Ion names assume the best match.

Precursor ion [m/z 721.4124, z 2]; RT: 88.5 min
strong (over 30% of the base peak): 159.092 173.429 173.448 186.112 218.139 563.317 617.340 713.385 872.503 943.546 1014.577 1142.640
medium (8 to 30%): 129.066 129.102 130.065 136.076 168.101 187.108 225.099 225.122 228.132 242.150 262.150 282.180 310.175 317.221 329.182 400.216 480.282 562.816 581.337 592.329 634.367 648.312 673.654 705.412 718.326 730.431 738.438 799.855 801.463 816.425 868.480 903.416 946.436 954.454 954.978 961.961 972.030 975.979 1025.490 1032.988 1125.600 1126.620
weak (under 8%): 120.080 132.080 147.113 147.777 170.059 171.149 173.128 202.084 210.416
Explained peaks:
m/z 147.11: y1 +K
m/z 310.18: y2 +Y
m/z 480.28: y4 +GI
m/z 617.34: y5 +H
m/z 730.43: y6 +L
m/z 801.46: y7 +A
m/z 872.50: y8 +A
m/z 943.55: y9 +A
m/z 1014.58: y10 +A
m/z 1142.64: y11 +Q
m/z 187.11: b2 +VS
m/z 129.10: y1-H2O
m/z 1125.60: y11-NH3
m/z 563.32: y11-NH3++
m/z 282.18: b3-H2O
m/z 242.15: LQ internal
m/z 329.18: SLQ internal
m/z 136.08: imm Y
Plausible peptides:
#1 VSLQAAAALHGIYK | 0.99
Modifications: none
Formula: C66H108N18O18
Monoisotopic mass: 1440.8089 Da
Precursor mass error: +0.9 ppm
Matched intensity: 42%
Taxon: Mus musculus
Observed mass: 1440.810 Da

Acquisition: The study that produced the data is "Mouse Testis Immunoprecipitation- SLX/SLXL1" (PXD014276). The sample comes from Mus musculus. Sample details: material: testis lysate; treatment: SLX/SLXL1 antibody immunoprecipitation. Proteolysis: trypsin. Fragmentation mode: HCD.